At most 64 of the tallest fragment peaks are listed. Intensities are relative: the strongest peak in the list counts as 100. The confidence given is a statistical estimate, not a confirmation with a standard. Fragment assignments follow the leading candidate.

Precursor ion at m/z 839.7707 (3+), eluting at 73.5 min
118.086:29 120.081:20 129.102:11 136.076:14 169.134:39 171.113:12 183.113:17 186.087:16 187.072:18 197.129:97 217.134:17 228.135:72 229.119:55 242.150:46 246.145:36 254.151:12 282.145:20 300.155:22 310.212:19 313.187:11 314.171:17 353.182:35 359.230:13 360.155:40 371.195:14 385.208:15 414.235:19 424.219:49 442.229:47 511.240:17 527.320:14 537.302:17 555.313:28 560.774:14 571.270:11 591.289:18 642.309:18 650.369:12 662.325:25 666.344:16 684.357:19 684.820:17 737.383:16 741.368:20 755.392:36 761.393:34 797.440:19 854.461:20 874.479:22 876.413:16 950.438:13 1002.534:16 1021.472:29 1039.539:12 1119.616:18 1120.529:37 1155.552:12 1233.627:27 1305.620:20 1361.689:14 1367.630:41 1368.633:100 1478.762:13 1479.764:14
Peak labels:
y1 +V 118.086
y2 +Q 246.145
y3 +L 359.230
y10 1119.616
y13 +PFD 1478.762
b2 +EG 187.072
b3 +L 300.155
b4 +A 371.195
b5 +A 442.229
b6 +I 555.313
b7 +E 684.357
b8 +A 755.392
b9 +V 854.461
b11 +GQ 1039.539
y2-H2O 228.135
y2-NH3 229.119
b3-H2O 282.145
b4-H2O 353.182
b5-H2O 424.219
b6-H2O 537.302
b7-H2O 666.344
b8-H2O 737.383
a5 414.235
a6 527.320
int GLA 242.150
int GLAA 313.187
int AIE 314.171
int PFD 360.155
int AAIE 385.208
int PNLHE 591.289
int PNLHEA 662.325
immonium F 120.081
y13 iso1 1479.764
First choice: EGLAAIEAVGQPFDPNLHEAVLQV, probability 99%
Mods: none
Explained intensity: 52%
Backbone bonds with an ion: 13 of 23
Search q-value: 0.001
Measured neutral mass: 2516.290 Da
Residues whose order the peaks leave open: E1-G2, G10-Q11, P12-D14, P15-V21

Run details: Proteins were subjected to digestion with trypsin. Note that the data were acquired on Orbitrap Exploris 480 with HCD fragmentation.